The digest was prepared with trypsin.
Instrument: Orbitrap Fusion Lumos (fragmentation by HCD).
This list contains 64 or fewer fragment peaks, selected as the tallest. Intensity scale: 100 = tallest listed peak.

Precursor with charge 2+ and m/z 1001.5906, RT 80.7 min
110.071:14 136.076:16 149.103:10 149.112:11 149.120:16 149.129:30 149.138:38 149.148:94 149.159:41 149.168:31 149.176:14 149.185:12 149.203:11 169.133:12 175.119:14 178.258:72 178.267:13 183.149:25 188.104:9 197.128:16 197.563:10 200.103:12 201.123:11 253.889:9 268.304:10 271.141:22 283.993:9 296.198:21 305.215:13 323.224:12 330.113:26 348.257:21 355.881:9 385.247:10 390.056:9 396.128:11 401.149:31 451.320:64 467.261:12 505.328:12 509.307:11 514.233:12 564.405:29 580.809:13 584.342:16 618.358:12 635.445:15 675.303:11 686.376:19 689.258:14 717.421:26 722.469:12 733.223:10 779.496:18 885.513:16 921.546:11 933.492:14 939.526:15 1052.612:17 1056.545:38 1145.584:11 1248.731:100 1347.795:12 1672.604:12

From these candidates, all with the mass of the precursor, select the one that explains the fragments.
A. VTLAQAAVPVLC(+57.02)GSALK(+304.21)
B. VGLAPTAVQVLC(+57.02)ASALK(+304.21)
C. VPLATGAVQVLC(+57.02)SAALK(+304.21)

Option: A; peptide: VTLAQAAVPVLC(+57.02)GSALK(+304.21). Compare the matched b and y ions: 12 for A, 4 for B and 4 for C.

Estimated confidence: 0.99
Matched peaks: 201.12 = b2+ | 271.14 = int AQA | 296.20 = b3-H2O+ | 305.22 = intact tag | 385.25 = b4+ | 451.32 = y1+ | 564.41 = y2+ | 584.34 = b6+ | 635.45 = y3+ | 722.47 = y4+ | 779.50 = y5+ | 939.53 = y6+ | 1052.61 = y7+ | 1248.73 = y9+ | 1347.80 = y10+